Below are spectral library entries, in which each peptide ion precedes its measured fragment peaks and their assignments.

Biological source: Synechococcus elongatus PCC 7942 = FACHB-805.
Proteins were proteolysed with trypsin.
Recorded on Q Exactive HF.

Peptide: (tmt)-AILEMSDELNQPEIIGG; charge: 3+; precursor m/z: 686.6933
120.081/11 132.077/7 133.061/35[y2] 136.076/13 143.118/5
159.092/7 169.097/8 171.113/12 175.119/13 197.129/9
199.108/22 199.181/7 201.124/4 203.066/8 209.092/6
215.139/5 226.082/9 227.103/68 228.135/7[y3-H2O] 230.170/48[cleaved tag]
243.109/15 243.134/5 245.077/15 246.145/10[y3] 248.181/8
273.212/4[a1] 301.207/20[b1] 312.192/7 332.109/10[int. SDE] 338.135/7
339.167/5 340.187/27[int. PEI] 355.161/6[int. QPE] 356.193/6[int. LNQ] 376.276/51
386.296/7[a2] 394.233/4 414.291/37[b2] 430.286/5 489.360/32
527.376/40[b3] 543.371/16 590.408/14 600.392/6 628.423/10[a4]
632.337/7 643.435/6 656.418/100[b4] 669.450/15 706.434/24
737.376/5 760.395/7 787.459/29[b5] 819.518/16 873.480/5
874.490/14[b6] 971.508/5[b7-H2O] 989.518/37[b7] 1041.569/12 1090.568/6[a8]
1118.561/39[b8] 1128.600/5 1231.644/8[b9] 1345.688/8[b10]
How sure: almost certain, 99%

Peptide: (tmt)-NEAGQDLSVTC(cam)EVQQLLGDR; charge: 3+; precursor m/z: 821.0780
110.072/9 112.087/8[Imm-R-NH3] 120.081/16 136.076/26 158.093/16[y1-NH3]
175.119/80[y1] 181.134/12 183.113/10 183.149/49 201.123/15
211.144/34 226.155/13 230.170/51[cleaved tag] 233.129/15 240.098/9
248.181/34 254.150/17 261.124/11 262.086/11 282.181/20
284.088/11 288.203/100 290.081/9 298.140/8 302.135/11
329.194/8 347.167/30[y3] 367.234/11 376.276/29 391.128/9[int. TC(cam)E]
411.224/16 447.313/12 460.251/20[y4] 473.256/21[b2] 473.329/9
530.302/12 531.315/11 544.293/31[b3] 567.314/8 573.336/12[y5]
601.314/16[b4] 643.387/27 701.394/14[y6] 729.373/20[b5] 742.455/30
795.400/17 829.453/16[y7] 844.400/66[b6] 928.522/14[y8] 942.469/15
943.472/21 957.485/16[b7] 1026.505/27[b8-H2O] 1044.516/19[b8] 1057.564/10[y9]
1073.509/9 1074.512/22 1203.554/14 1217.595/13[y10] 1273.588/10
1274.592/29 1318.642/18[y11] 1387.677/15 1484.728/23
How sure: almost certain, 99%

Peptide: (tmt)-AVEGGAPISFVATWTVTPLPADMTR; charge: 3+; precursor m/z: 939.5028
120.081/56[Imm-F] 136.076/7 139.087/8 159.092/29[Imm-W] 173.092/5[int. AT]
175.119/23[y1] 183.149/18[int. PI-CO] 201.124/6[int. IS] 211.144/9[int. PI] 215.122/5
230.170/24[cleaved tag] 235.108/5[int. SF] 248.181/10 254.114/7 270.124/5
280.166/49[int. PIS-H2O] 284.124/11[int. PAD] 288.135/5[y5-H2O²⁺] 298.176/10[int. PIS] 301.208/5[b1]
345.197/5 357.703/4 369.141/16 376.276/25 400.276/6[b2]
406.229/15 407.207/27[y3] 440.214/5 462.772/9 468.209/7
494.240/8 497.282/12 506.288/8 529.319/8[b3] 570.816/12
613.367/7 623.283/6 643.362/15[b5] 659.393/5 673.297/7[y6-NH3]
686.404/12[a6] 690.324/15[y6] 714.399/100[b6] 855.469/12 900.461/42[y8]
924.536/15[b8] 945.488/5 957.483/9 968.553/6 993.557/26[b9-H2O]
1001.509/25[y9] 1011.568/15[b9] 1018.532/9 1026.013/6 1039.591/6
1100.578/16[y10] 1119.046/5 1140.627/5[b10-H2O] 1158.637/13[b10] 1201.626/19[y11]
1239.670/5 1257.706/7[b11] 1328.743/5[b12] 1387.707/7[y12]
How sure: almost certain, 99%

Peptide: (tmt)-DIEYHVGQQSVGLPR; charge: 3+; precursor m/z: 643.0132
110.072/100[Imm-H] 112.087/3[Imm-R-NH3] 115.087/2 120.081/3 136.076/15[Imm-Y]
140.082/2 157.134/2 158.093/3[y1-NH3] 159.092/3 173.150/1
175.119/10[y1] 186.088/3[int. GQ] 188.160/2 197.129/2 209.140/4[int. HV-CO]
212.139/2 230.170/15[cleaved tag] 232.141/3 237.134/2[int. HV] 240.098/1
243.134/1[int. IE] 244.129/2[int. SVG] 248.181/16 255.145/13[y2-NH3] 272.172/8[y2]
273.134/2[int. YH-CO] 273.212/1 297.120/2 301.130/3[int. YH] 344.213/1
345.197/9[b1] 355.161/1 376.276/3 430.230/10 430.286/4[a2]
442.278/7[y4] 444.227/13[b5²⁺] 457.253/2 458.281/7[b2] 473.329/4
493.762/2[b6²⁺] 501.323/2 515.302/1 522.272/3[b7²⁺] 541.346/4[y5]
559.329/6[a3] 586.413/2 587.324/46[b3] 601.314/2 628.378/8[y6]
630.366/1 701.367/4 722.392/12[a4] 739.408/2[y7-NH3] 750.387/48[b4]
756.437/5[y7] 814.452/2 859.450/2[a5] 867.469/2[y8-NH3] 884.495/3[y8]
887.447/4[b5] 924.490/4[y9-NH3] 941.517/29[y9] 1040.585/11[y10]
How sure: almost certain, 99%